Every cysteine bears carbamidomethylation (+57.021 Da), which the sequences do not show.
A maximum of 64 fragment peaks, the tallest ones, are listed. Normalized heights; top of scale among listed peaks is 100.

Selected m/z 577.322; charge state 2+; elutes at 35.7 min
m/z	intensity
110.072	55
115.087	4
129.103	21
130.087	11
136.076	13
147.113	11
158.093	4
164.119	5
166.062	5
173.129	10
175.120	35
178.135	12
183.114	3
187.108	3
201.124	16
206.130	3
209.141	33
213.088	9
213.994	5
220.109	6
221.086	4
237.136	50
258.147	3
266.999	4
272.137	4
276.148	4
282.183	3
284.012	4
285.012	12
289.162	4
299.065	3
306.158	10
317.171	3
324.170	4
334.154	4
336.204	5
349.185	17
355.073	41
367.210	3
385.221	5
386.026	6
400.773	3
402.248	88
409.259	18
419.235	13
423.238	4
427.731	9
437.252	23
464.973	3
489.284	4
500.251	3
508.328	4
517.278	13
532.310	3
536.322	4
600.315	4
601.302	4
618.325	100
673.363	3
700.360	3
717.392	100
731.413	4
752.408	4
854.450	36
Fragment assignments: 175.120 -> y1, 289.162 -> y2, 402.248 -> y3, 517.278 -> y4, 618.325 -> y5, 717.392 -> y6, 854.450 -> y7, 427.731 -> y7²⁺, 201.124 -> b2, 437.252 -> b4, 536.322 -> b5, 752.408 -> b7, 158.093 -> y1-NH3, 272.137 -> y2-NH3, 385.221 -> y3-NH3, 500.251 -> y4-NH3, 600.315 -> y5-H2O, 601.302 -> y5-NH3, 700.360 -> y6-NH3, 183.114 -> b2-H2O, 282.183 -> b3-H2O, 173.129 -> a2, 409.259 -> a4, 508.328 -> a5, 187.108 -> int(SV), 209.141 -> int(VH-CO), 237.136 -> int(VH), 306.158 -> int(SVH-H2O), 324.170 -> int(SVH), 336.204 -> int(VHV), 423.238 -> int(SVHV), 110.072 -> imm. H
Proposed peptide: LSVHVTDLNR
Match probability: 99%
Chemical formula: C49H84N16O16 | Theoretical neutral mass: 1152.6251 Da | Share of listed intensity explained: 73% | Bonds covered: 8 of 9 | Protein: Fermitin family homolog 2 (FERMT2, Q96AC1) | Protein positions: 20-29 | Protein's organism: Homo sapiens | Measured neutral mass: 1152.629 Da | Order not fixed by the main ion series: L1-S2

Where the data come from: Source organism: Homo sapiens. Precursors were fragmented using HCD.